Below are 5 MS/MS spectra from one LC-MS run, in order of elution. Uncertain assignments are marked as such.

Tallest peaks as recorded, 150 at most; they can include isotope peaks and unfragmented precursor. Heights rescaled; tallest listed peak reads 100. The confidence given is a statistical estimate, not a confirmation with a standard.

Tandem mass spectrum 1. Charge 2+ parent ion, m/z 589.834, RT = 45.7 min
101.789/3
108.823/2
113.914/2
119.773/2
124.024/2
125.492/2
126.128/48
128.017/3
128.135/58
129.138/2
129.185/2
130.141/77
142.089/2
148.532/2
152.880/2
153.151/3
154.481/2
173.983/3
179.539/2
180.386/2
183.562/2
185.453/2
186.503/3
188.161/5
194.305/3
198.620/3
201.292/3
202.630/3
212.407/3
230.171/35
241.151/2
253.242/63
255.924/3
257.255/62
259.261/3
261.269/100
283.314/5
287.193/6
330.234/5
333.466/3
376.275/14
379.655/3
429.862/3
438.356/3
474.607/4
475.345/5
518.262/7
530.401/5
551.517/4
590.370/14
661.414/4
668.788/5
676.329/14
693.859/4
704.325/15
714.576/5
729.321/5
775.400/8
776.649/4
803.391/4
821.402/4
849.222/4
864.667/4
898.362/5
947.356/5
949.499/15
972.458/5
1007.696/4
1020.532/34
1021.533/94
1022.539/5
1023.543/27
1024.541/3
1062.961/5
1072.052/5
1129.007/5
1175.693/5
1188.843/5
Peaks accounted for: 376.275 (y1 +K[TMT6plex]), 475.345 (y2 +V), 661.414 (y4 +GE), 287.193 (b1 +[TMT6plex]-G), 518.262 (b3 +AC[Carbamidomethyl]), 704.325 (b5 +GE), 803.391 (b6 +V), 330.234 (a2), 676.329 (a5), 775.400 (a6), 230.171 (cleaved tag), 126.128 (reporter ion), 128.135 (reporter ion), 129.138 (reporter ion), 130.141 (reporter ion)
Candidate: [TMT6plex]-GAC[Carbamidomethyl]GEVK[TMT6plex], probability 80%

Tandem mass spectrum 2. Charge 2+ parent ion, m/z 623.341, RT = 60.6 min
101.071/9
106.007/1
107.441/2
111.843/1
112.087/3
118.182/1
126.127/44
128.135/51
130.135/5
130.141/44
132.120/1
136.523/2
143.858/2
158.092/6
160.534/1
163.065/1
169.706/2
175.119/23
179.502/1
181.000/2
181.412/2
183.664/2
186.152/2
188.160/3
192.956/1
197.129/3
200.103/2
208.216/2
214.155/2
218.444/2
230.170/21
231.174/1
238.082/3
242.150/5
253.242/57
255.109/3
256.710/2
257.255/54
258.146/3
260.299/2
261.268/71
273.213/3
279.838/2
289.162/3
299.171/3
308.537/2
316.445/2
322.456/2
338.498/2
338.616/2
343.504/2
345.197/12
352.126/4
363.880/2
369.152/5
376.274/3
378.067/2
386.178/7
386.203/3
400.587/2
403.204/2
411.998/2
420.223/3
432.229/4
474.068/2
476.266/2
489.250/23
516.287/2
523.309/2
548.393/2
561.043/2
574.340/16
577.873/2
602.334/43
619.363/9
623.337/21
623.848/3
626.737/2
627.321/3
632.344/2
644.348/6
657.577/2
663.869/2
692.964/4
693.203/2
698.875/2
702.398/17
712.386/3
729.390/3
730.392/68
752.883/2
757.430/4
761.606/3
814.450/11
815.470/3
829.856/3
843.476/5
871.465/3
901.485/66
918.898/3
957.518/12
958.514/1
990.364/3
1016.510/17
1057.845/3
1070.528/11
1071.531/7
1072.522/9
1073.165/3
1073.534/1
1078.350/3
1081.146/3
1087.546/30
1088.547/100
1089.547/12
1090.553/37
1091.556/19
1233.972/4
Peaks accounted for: 175.119 (y1 +R), 289.162 (y2 +N), 403.204 (y3 +N), 516.287 (y4 +I), 644.348 (y5 +Q), 757.430 (y6 +L), 814.450 (y7 +G), 901.485 (y8 +S), 345.197 (b1 +[TMT6plex]-D), 432.229 (b2 +S), 489.250 (b3 +G), 602.334 (b4 +L), 730.392 (b5 +Q), 843.476 (b6 +I), 957.518 (b7 +N), 158.092 (y1-NH3), 386.178 (y3-NH3), 627.321 (y5-NH3), 712.386 (b5-H2O), 574.340 (a4), 702.398 (a5), 623.337 (precursor 2+), 258.146 (SGL internal), 299.171 (GLQ internal), 386.203 (SGLQ internal), 101.071 (immonium Q), 112.087 (immonium R-NH3), 230.170 (cleaved tag), 126.127 (reporter ion), 128.135 (reporter ion), 130.135 (reporter ion), 130.141 (reporter ion), 231.174 (cleaved tag iso1), 958.514 (b7 iso1)
Candidate: [TMT6plex]-DSGLQINNR, probability 99%
PTMs: a TMT 6/10/11-plex tag on the N-terminus
Matched intensity: 48%
Species: Mytilus galloprovincialis
Order taken from the database: none

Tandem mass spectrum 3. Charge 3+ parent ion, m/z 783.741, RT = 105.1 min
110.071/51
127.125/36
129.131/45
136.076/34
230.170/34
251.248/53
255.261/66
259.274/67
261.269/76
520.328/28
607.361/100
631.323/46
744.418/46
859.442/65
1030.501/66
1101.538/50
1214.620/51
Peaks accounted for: 520.328 (y3 +GSK[TMT6plex]), 607.361 (y4 +S), 631.323 (b4), 859.442 (b6 +LD), 1030.501 (b8 +GN), 1101.538 (b9 +A), 1214.620 (b10 +L), 110.071 (immonium H), 136.076 (immonium Y), 230.170 (cleaved tag), 127.125 (reporter ion), 129.131 (reporter ion)
Candidate: [TMT6plex]-QGSELDGNALYLDHSGSK[TMT6plex], probability 90%
PTMs: a TMT 6/10/11-plex tag on the N-terminus and a TMT 6/10/11-plex tag on K18
Matched intensity: 66%
Species: Mytilus galloprovincialis
Order taken from the database: Q1-E4, L5-D6, G7-N8, Y11-H14, G16-K18

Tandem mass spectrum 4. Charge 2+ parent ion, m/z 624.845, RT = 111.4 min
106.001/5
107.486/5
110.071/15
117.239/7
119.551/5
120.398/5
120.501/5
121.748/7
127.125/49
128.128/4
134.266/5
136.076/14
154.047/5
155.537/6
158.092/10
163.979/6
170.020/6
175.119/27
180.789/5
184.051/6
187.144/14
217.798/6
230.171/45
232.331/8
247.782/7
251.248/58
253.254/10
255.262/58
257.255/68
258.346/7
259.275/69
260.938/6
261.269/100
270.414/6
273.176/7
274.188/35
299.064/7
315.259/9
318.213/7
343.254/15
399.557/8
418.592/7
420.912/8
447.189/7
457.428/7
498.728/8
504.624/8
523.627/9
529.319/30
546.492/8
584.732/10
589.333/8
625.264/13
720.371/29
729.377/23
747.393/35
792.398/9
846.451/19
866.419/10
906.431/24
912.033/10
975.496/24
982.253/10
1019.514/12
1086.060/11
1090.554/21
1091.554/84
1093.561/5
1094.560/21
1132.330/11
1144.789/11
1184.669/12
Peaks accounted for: 175.119 (y1 +R), 274.188 (y2 +V), 589.333 (y5 +SVE), 720.371 (y6 +M), 906.431 (y8 +AD), 343.254 (b1 +[TMT6plex]-I), 529.319 (b3 +AD), 747.393 (b5 +MS), 846.451 (b6 +V), 975.496 (b7 +E), 158.092 (y1-NH3), 729.377 (b5-H2O), 315.259 (a1), 447.189 (MSVE internal), 230.171 (cleaved tag), 127.125 (reporter ion), 128.128 (reporter ion)
Candidate: [TMT6plex]-IADMSVEVR, probability 99%
PTMs: a TMT 6/10/11-plex tag on the N-terminus
Matched intensity: 32%
Species: Mytilus galloprovincialis
Order taken from the database: A2-D3

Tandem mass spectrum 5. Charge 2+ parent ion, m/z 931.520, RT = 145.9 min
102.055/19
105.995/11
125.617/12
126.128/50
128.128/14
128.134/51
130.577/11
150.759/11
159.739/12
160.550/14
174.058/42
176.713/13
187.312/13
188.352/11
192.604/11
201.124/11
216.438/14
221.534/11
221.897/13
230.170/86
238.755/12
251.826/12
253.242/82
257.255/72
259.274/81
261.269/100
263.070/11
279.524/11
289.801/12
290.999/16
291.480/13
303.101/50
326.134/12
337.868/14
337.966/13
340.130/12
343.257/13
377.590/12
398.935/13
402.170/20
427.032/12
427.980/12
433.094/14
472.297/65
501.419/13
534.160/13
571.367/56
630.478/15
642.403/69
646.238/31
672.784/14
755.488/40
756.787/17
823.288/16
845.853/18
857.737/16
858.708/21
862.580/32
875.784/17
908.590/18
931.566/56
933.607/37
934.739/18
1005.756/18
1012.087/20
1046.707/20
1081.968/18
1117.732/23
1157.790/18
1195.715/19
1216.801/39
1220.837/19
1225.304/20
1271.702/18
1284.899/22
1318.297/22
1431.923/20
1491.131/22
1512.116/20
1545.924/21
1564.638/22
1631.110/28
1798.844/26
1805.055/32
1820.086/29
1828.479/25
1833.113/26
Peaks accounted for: 862.580 (y3 +EK[TMT6plex]K[TMT6plex]), 933.607 (y4 +A), 1046.707 (y5 +L), 1117.732 (y6 +A), 1216.801 (y7 +V), 174.058 (b1 +[Acetyl]-M), 303.101 (b2 +E), 402.170 (b3 +V), 646.238 (b5 +DE), 102.055 (immonium E), 230.170 (cleaved tag), 126.128 (reporter ion), 128.128 (reporter ion), 128.134 (reporter ion)
Candidate: [Acetyl]-MEVDEVALAEK[TMT6plex]K[TMT6plex], probability 90%
PTMs: acetylation on the N-terminus, a TMT 6/10/11-plex tag on K11 and a TMT 6/10/11-plex tag on K12
Matched intensity: 24%
Species: Mytilus galloprovincialis
Order taken from the database: D4-E5, E10-K12

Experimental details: The sample comes from Mytilus galloprovincialis. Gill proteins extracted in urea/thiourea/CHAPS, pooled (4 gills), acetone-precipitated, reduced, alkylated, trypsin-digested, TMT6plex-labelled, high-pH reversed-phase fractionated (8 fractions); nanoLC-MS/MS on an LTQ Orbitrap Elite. Conditions of this sample: run type: fraction series; material: gills; mixed conditions: control, solvent control (acetone) and TDCPP 10 µg/L at 7 and 28 days; extract: high pH reversed-phase peptide fraction; fraction: fraction 3. Digestion: trypsin. Data acquired on LTQ Orbitrap Elite.